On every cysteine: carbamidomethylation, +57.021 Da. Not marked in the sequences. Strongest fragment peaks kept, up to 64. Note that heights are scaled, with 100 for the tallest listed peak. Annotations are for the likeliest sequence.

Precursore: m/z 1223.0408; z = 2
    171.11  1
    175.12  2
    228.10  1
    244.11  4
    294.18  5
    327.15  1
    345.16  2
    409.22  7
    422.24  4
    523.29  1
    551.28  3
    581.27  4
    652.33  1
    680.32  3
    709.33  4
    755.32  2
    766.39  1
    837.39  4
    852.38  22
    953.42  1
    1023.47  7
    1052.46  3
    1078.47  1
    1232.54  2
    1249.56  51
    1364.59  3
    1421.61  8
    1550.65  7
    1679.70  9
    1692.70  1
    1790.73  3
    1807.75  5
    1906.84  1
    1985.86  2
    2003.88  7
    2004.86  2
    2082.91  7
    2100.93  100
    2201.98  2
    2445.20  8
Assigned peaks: y1 +R = 175.12, y3 +SF = 409.22, y5 +GD = 581.27, y6 +Q = 709.33, y7 +Q = 837.39, y8 +W = 1023.47, y10 +PE = 1249.56, y11 +D = 1364.59, y12 +G = 1421.61, y13 +E = 1550.65, y14 +E = 1679.70, y15 +Q = 1807.75, y17 +PV = 2003.88, y18 +P = 2100.93, y19 +T = 2201.98, b2 +GW = 244.11, b3 +T = 345.16, b7 = 766.39, y10-NH3 = 1232.54, y15-NH3 = 1790.73, y17-H2O = 1985.86, y18-H2O = 2082.91, b3-H2O = 327.15, int(PPV) = 294.18, int(PPVQ) = 422.24, int(PPVQE) = 551.28, int(PPVQEE) = 680.32
Peptide call: GWTPPVQEEGDPEWQQGDSFR, near certain, 99%
Formula: C108H149N29O37
Monoisotopic mass: 2444.0669 Da
Precursor error: +0.1 ppm
Explained intensity: 85%
Backbone bonds with an ion: 15 of 20
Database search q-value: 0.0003
Organism: Streptomyces rimosus
Observed mass: 2444.067 Da

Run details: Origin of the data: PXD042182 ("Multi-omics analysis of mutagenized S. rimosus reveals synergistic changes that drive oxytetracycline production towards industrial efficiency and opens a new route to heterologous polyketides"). Sample species: Streptomyces rimosus subsp. rimosus. The sample: material: cells. enzyme=trypsin. The data come from Q Exactive HF. The peak lists were processed by MaxQuant, which moves fragments of known charge to their 1+ m/z.